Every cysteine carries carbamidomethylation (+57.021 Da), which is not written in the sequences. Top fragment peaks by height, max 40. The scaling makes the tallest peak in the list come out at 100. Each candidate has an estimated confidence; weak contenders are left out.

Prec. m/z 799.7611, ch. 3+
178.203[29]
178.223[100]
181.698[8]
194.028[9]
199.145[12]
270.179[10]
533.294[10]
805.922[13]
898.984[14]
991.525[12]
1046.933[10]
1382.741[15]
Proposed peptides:
1. VVAFGQWAGVAGMINILHGMGLR, tentative
Observed mass: 2396.261 Da
Ions assigned: 199.145 = b2, 270.179 = b3, 533.294 = y5, 1382.741 = y13

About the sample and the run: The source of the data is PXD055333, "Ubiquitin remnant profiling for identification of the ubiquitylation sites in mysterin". The sample comes from Homo sapiens. Recorded for this sample: strain: HEK293T; material: cells; genotype: mysterin RING finger mutant (H4014N) overexpression; extract: K-ε-GG ubiquitin remnant peptide enrichment. Enzyme used for proteolysis: trypsin. Setup: Orbitrap Fusion Lumos, HCD.